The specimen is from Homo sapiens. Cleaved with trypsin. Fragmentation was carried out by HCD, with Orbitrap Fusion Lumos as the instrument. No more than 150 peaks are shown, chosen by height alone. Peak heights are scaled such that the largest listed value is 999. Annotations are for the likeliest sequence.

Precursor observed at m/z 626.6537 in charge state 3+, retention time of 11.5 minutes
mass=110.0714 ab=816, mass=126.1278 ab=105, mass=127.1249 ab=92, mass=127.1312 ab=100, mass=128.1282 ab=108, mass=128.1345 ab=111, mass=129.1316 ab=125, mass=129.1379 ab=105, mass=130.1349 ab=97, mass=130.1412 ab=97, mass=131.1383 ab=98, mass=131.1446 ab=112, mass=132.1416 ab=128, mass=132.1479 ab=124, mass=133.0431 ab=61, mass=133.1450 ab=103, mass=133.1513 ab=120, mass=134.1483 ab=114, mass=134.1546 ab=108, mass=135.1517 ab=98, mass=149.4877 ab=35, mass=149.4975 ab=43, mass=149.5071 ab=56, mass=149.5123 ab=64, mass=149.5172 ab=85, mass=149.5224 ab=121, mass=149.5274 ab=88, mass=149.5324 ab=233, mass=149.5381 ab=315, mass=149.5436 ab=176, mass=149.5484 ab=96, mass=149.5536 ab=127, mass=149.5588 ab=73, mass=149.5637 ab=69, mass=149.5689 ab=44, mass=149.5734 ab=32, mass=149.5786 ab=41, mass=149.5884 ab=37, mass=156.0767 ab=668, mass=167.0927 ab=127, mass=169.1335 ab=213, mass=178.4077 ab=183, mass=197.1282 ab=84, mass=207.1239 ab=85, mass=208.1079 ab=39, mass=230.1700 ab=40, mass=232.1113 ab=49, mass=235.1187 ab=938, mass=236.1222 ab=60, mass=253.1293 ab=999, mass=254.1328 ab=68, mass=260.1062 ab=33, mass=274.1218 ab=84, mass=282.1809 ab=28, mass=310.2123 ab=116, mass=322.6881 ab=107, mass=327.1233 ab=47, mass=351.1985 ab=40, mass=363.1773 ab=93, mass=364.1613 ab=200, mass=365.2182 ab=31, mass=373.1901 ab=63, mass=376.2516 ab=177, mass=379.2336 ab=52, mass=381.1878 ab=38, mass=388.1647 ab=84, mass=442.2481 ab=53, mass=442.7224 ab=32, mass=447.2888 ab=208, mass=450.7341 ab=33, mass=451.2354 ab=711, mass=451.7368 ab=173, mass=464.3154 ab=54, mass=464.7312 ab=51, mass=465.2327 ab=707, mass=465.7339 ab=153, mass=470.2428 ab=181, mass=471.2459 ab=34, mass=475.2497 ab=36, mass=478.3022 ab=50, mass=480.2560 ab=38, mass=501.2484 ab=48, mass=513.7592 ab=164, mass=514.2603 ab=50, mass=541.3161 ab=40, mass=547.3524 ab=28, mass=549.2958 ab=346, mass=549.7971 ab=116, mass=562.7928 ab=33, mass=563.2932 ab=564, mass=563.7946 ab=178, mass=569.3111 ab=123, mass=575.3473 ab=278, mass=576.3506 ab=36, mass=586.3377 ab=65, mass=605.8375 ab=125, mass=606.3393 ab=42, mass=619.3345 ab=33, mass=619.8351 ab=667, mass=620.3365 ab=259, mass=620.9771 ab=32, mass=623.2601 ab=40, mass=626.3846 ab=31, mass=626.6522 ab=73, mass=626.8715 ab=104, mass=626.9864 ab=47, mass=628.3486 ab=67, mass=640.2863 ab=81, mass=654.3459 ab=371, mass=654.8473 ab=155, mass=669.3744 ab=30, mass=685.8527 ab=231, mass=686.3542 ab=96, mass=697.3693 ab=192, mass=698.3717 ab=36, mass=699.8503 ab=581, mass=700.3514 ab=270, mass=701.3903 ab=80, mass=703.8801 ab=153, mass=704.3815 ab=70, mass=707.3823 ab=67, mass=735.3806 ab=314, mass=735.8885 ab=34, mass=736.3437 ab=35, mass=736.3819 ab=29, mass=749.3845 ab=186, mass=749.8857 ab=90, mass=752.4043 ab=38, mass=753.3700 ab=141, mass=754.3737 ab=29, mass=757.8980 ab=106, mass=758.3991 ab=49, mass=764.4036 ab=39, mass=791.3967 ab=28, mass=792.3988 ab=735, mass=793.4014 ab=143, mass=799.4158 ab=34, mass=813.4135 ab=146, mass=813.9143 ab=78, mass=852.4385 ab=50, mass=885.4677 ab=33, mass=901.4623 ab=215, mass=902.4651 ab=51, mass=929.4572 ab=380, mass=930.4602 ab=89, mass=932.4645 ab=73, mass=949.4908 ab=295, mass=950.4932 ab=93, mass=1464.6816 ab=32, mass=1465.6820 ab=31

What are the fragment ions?
253.1293 -> y2, 235.1187 -> y2-18, 110.0714 -> immonium H, 792.3988 -> b5, 465.2327 -> b6^2, 156.0767 -> y1, 619.8351 -> b9^2, 699.8503 -> b10^2, 563.2932 -> b8^2, 929.4572 -> b6, 735.3806 -> b4, 949.4908 -> y8, 575.3473 -> b3, 700.3514 -> b10^2 13C, 620.3365 -> b9^2 13C, 901.4623 -> a6, 169.1335 -> internal PV-28, 447.2888 -> b2, 364.1613 -> y3-17, 697.3693 -> internal PVLC[+57.0215]VQ, 749.3845 -> b11^2, 470.2428 -> internal PVLC[+57.0215], 563.7946 -> b8^2 13C, 376.2516 -> b1, 513.7592 -> b7^2, 465.7339 -> b6^2 13C, 813.4135 -> b12^2, 793.4014 -> b5 13C, 753.3700 -> y6, 132.1416 -> reporter ion, 129.1316 -> reporter ion, 132.1479 -> reporter ion, 569.3111 -> internal PVLC[+57.0215]V, 133.1513 -> reporter ion, 310.2123 -> internal PVL, 134.1483 -> reporter ion, 131.1446 -> reporter ion, 128.1345 -> reporter ion, 128.1282 -> reporter ion, 134.1546 -> reporter ion, 129.1379 -> reporter ion, 126.1278 -> reporter ion, 133.1450 -> reporter ion, 127.1312 -> reporter ion, 135.1517 -> reporter ion, 131.1383 -> reporter ion, 130.1349 -> reporter ion, 130.1412 -> reporter ion, 950.4932 -> y8 13C, 363.1773 -> y3-18, 127.1249 -> reporter ion, 749.8857 -> b11^2 13C, 930.4602 -> b6 13C, 197.1282 -> internal PV, 388.1647 -> internal C[+57.0215]VQ, 274.1218 -> internal LC[+57.0215], 640.2863 -> y5, 813.9143 -> b12^2 13C, 626.6522 -> p^3, 932.4645 -> y8-17, 254.1328 -> y2 13C, 707.3823 -> a4, 373.1901 -> internal VLC[+57.0215], 133.0431 -> immonium C(cam), 236.1222 -> y2-18 13C, 902.4651 -> a6 13C, 852.4385 -> y7, 514.2603 -> b7^2 13C, 232.1113 -> internal C[+57.0215]V-28, 501.2484 -> internal LC[+57.0215]VQ, 626.9864 -> p^3 13C, 623.2601 -> y5-17, 764.4036 -> a5, 381.1878 -> y3, 480.2560 -> y4, 475.2497 -> y8^2, 698.3717 -> internal PVLC[+57.0215]VQ 13C, 576.3506 -> b3 13C, 736.3437 -> y6-17, 471.2459 -> internal PVLC[+57.0215] 13C, 260.1062 -> internal C[+57.0215]V, 620.9771 -> p-17^3, 754.3737 -> y6 13C, 736.3819 -> b4 13C, 547.3524 -> a3

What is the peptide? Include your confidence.
[+304.2071]-AAQC[+57.0215]GHPVLC[+57.0215]VQPH
Chance of being right: 0.99
Alternatives: n/a

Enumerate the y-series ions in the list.
y1, y2, y3, y4, y5, y6, y7 and y8.

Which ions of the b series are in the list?
b1, b2, b3, b4, b5, b6, b7, b8, b9, b10, b11 and b12.

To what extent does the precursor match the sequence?
The m/z should be 626.6526 in theory, so the error is +1.7 ppm.